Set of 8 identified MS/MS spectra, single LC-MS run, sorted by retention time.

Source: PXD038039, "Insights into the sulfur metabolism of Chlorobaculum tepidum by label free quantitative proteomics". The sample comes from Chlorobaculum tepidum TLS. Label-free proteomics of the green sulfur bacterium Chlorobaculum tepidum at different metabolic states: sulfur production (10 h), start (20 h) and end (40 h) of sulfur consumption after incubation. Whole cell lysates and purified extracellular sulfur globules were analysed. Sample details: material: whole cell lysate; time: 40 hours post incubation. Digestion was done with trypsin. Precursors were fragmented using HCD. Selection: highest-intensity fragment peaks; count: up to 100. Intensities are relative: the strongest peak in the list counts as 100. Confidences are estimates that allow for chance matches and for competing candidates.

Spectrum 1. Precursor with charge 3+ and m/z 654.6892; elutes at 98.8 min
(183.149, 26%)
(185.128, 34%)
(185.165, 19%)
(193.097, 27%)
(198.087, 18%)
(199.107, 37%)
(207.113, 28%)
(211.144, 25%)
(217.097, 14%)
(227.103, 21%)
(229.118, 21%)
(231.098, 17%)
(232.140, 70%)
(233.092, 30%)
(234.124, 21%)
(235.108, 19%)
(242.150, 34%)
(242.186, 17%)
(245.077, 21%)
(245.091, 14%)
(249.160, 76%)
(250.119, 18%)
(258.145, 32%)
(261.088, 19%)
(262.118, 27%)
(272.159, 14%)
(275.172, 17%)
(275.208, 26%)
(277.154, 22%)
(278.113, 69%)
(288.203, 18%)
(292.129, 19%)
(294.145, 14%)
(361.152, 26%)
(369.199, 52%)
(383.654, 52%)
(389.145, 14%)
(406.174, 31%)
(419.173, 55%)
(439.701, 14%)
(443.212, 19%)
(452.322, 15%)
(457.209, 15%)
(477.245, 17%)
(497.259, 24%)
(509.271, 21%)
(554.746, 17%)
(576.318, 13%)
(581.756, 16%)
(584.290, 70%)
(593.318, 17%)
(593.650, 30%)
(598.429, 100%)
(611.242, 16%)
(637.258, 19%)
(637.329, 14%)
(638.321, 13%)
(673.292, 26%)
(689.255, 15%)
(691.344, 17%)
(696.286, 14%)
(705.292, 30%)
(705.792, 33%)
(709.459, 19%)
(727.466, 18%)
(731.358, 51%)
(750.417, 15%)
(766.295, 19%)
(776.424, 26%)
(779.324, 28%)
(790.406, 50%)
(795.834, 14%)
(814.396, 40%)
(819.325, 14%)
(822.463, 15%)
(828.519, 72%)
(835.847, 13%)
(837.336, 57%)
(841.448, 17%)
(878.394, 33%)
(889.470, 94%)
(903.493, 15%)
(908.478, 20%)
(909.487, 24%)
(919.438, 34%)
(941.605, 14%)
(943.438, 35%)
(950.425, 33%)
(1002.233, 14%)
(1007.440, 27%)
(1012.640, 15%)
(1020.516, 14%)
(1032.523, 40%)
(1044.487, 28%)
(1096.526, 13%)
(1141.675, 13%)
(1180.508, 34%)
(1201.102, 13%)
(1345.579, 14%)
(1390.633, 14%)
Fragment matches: 598.429 = y5, 889.470 = y16++, 828.519 = y7, 185.128 = b2, 950.425 = b9, 593.650 = y16+++ isotope, 776.424 = y14++, 275.208 = y2, 908.478 = b17++, 709.459 = y6-H2O, 727.466 = y6, 593.318 = y16+++, 1012.640 = y9, 941.605 = y8, 1141.675 = y10
Likeliest peptide: ALPESAHDEAITEPLLKK
Match probability: 0.99
Next best: nothing close

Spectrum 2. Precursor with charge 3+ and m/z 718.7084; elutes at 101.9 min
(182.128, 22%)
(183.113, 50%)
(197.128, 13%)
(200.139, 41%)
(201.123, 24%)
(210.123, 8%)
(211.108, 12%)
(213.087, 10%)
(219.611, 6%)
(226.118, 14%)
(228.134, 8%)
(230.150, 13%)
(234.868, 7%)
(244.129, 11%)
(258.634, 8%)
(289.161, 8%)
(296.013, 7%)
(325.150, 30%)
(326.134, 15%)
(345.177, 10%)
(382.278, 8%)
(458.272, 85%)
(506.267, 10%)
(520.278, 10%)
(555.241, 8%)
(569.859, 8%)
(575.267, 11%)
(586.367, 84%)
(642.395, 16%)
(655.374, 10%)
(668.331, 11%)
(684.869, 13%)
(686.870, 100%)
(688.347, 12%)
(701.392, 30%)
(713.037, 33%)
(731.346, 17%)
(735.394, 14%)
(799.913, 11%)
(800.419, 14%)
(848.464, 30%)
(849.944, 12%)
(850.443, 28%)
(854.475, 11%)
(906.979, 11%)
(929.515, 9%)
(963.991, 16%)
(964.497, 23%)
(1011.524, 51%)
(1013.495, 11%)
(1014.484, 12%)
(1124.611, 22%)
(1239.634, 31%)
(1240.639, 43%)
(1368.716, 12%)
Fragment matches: 458.272 = y4, 586.367 = y5, 1011.524 = y8, 1240.639 = y10 isotope, 200.139 = a2, 713.037 = precursor-NH3+++, 1239.634 = y10, 325.150 = b3-H2O, 701.392 = y6, 848.464 = y7, 964.497 = y16++ isotope, 1124.611 = y9, 963.991 = y16++, 326.134 = b3-NH3, 197.128 = PV internal, 230.150 = TK internal, 211.108 = b2-NH3, 849.944 = y14++, 244.129 = KD internal, 668.331 = b6-H2O, 520.278 = KDIY internal, 506.267 = y8++, 345.177 = TKD internal, 210.123 = b2-H2O, 228.134 = b2
Likeliest peptide: QVDITETKDIYFDKPVSR
Match probability: 0.99
Next best: nothing close

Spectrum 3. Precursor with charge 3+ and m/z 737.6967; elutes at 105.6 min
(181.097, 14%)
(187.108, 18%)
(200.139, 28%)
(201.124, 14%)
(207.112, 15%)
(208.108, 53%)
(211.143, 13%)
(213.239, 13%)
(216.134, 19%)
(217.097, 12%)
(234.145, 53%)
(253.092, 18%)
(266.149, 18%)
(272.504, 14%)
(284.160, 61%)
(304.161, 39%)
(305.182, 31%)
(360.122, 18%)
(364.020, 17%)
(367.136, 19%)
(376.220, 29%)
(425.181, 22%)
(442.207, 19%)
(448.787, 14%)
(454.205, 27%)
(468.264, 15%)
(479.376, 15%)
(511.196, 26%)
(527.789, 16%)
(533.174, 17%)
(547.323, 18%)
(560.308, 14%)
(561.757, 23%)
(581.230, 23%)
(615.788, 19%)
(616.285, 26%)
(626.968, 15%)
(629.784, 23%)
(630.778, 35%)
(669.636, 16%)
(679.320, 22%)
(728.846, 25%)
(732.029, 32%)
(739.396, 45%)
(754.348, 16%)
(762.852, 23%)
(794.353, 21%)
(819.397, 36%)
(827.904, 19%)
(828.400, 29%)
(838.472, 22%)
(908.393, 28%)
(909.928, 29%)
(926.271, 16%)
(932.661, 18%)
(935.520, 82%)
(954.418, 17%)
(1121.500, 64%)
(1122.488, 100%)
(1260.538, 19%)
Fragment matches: 1122.488 = b10-NH3, 935.520 = y9, 1121.500 = b10-H2O, 284.160 = PVS internal, 234.145 = y2, 208.108 = b2-H2O, 739.396 = y7, 732.029 = precursor-NH3+++, 305.182 = y3, 828.400 = b15-NH3++, 376.220 = y4, 909.928 = b16-NH3++, 908.393 = b8-NH3, 454.205 = b8-H2O++, 629.784 = b11-H2O++, 679.320 = b6-NH3, 838.472 = y8, 794.353 = b7-NH3, 442.207 = b4-H2O, 827.904 = b15-H2O++, 216.134 = y2-H2O, 367.136 = HDN internal, 253.092 = HD internal, 266.149 = PVS-H2O internal, 187.108 = SV internal, 527.789 = y10-H2O++, 468.264 = y9++, 201.124 = SL internal, 560.308 = PVSLY internal
Likeliest peptide: QPFSVHDNVDHPVSLYAASK
Match probability: 0.90
Next best: nothing close

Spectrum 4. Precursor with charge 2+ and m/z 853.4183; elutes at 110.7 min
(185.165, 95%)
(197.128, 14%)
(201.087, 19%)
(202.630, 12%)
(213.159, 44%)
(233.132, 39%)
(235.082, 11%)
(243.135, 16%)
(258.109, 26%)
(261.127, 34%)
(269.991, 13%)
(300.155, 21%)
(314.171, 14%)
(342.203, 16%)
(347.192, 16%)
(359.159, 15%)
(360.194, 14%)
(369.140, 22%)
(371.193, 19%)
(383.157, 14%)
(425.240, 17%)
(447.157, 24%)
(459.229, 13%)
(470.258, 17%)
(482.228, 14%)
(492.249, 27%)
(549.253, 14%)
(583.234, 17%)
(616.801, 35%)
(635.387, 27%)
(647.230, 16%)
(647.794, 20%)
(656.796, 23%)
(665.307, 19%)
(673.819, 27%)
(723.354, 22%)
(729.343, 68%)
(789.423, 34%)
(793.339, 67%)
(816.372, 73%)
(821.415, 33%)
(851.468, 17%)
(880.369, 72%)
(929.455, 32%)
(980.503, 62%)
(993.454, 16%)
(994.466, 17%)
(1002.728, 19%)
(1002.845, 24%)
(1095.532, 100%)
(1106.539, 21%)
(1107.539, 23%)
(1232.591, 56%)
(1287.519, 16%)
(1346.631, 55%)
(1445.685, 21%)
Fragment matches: 1095.532 = y9, 980.503 = y8, 1232.591 = y10, 1346.631 = y11, 233.132 = a2, 616.801 = y10++, 261.127 = b2, 821.415 = precursor-CH4SO++, 635.387 = y5, 673.819 = y11++, 723.354 = y12++, 665.307 = y11-NH3++, 851.468 = y7, 197.128 = b2-CH4SO, 360.194 = b3
Likeliest peptide: M[Oxidation]LVNHDESESLLFR
Match probability: 0.99
Next best: nothing close
Probably mixed in: VLEGAELLSPM[Oxidation]SDAEK, 2+, precursor 852.92. Ions: 213.159 = b2, 342.203 = b3, 347.192 = y3, 470.258 = b5, 549.253 = y5, 793.339 = y7, 880.369 = y8, 993.454 = y9, 1106.539 = y10

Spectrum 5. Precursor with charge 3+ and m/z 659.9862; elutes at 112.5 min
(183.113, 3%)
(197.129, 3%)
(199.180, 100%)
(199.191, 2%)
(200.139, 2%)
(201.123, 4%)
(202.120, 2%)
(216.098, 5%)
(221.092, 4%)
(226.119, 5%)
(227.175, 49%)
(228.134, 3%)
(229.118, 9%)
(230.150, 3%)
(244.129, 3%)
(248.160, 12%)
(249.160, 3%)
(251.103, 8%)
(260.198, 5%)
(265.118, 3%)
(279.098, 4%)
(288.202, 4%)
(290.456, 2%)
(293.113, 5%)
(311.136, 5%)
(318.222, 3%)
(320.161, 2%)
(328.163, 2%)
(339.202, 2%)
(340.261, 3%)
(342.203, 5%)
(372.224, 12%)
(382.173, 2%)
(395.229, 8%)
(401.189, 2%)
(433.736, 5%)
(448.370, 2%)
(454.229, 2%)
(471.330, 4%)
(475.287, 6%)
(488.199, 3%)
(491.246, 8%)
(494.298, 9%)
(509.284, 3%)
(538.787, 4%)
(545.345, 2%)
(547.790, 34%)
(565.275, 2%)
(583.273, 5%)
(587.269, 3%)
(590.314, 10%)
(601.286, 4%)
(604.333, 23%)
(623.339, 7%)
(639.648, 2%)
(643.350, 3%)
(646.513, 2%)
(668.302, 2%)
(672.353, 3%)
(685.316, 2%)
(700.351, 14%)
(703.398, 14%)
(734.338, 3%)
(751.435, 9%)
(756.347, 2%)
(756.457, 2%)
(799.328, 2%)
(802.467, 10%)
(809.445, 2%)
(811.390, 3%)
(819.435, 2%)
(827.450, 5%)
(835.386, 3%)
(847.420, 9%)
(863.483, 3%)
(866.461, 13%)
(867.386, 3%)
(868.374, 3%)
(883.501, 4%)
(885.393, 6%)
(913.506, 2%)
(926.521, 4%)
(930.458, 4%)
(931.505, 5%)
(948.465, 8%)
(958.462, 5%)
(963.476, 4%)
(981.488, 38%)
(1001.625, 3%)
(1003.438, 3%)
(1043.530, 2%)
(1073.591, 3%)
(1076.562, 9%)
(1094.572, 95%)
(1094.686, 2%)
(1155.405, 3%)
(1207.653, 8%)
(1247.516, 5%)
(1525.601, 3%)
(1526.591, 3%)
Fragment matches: 199.180 = a2, 227.175 = b2, 372.224 = y3, 1247.516 = y10, 342.203 = LLD internal, 867.386 = y14-H2O++, 1003.438 = y8, 509.284 = y4, 340.261 = b3, 672.353 = y5, 1525.601 = y12, 328.163 = y5-NH3++
Likeliest peptide: IILLDYDESEDYHPQK
Match probability: 0.99
Next best: nothing close

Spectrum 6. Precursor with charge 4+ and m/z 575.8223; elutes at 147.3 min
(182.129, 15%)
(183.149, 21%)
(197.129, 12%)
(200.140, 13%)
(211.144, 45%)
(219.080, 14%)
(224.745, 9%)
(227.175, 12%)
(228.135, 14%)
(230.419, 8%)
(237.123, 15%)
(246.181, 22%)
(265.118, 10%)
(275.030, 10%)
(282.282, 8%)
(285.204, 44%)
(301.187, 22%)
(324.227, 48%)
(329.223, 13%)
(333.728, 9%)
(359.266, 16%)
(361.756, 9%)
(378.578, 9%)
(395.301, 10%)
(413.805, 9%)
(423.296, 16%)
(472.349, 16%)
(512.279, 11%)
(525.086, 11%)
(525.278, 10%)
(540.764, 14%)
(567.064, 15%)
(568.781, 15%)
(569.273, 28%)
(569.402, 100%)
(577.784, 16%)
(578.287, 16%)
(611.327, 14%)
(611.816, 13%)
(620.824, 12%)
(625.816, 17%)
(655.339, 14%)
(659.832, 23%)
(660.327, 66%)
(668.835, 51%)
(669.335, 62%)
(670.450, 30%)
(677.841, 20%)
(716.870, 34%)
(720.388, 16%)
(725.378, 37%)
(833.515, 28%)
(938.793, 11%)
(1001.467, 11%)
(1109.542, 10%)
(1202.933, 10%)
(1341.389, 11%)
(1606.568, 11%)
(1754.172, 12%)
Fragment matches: 569.402 = y5, 669.335 = b13-H2O++ isotope, 668.835 = b13-H2O++, 324.227 = PLI internal, 211.144 = PL internal, 285.204 = y5++, 725.378 = b14-H2O++, 670.450 = y6, 569.273 = b11-NH3++, 833.515 = y7, 246.181 = y2, 183.149 = PL-CO internal, 677.841 = b13++, 625.816 = b12-NH3++, 578.287 = b11++ isotope, 472.349 = y4, 359.266 = y3, 577.784 = b11++, 423.296 = PLIV internal, 568.781 = b11-H2O++, 237.123 = YT-CO internal, 228.135 = b2, 540.764 = b10-NH3++, 200.140 = a2, 227.175 = LI internal, 265.118 = YT internal
Likeliest peptide: QVKGEFAAEHGLSIYTPLIVK
Match probability: 0.90
Next best: nothing close

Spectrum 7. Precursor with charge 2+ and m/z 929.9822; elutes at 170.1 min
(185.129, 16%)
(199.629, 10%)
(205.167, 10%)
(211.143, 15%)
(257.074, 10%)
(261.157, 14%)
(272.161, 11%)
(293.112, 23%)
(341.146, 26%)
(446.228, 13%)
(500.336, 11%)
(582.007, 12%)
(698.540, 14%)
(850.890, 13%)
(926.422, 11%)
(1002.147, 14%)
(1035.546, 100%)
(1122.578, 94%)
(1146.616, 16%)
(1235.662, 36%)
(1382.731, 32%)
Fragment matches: 1035.546 = y9, 1122.578 = y10, 1235.662 = y11, 1382.731 = y12, 293.112 = YE internal, 185.129 = b2
Likeliest peptide: LAYEFLSPSEIISYAR
Match probability: 0.90
Next best: nothing close

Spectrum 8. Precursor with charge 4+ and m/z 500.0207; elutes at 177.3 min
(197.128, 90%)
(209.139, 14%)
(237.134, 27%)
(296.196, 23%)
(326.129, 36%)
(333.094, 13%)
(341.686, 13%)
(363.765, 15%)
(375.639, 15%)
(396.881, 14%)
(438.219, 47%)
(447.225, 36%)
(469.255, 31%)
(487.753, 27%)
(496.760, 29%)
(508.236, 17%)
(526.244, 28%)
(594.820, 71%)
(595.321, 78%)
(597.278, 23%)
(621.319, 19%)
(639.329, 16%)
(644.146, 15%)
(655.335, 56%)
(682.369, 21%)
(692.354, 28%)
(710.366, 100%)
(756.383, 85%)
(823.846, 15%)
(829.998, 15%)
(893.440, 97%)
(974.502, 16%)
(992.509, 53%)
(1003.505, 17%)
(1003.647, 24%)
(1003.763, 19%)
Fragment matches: 710.366 = b7, 893.440 = y6, 197.128 = VP internal, 756.383 = y5, 595.321 = y9++ isotope, 594.820 = y9++, 655.335 = y4, 992.509 = y7, 438.219 = y6-H2O++, 326.129 = b3, 447.225 = y6++, 469.255 = y3, 496.760 = y7++, 692.354 = b7-H2O, 526.244 = b5, 237.134 = VH internal, 487.753 = y7-H2O++, 296.196 = VPV internal, 682.369 = a7, 621.319 = b6-H2O, 508.236 = b5-H2O, 974.502 = y7-H2O, 639.329 = b6, 396.881 = y9+++, 209.139 = VH-CO internal
Likeliest peptide: MGHISLAVPVVHTWFFR
Match probability: 0.99
Next best: nothing close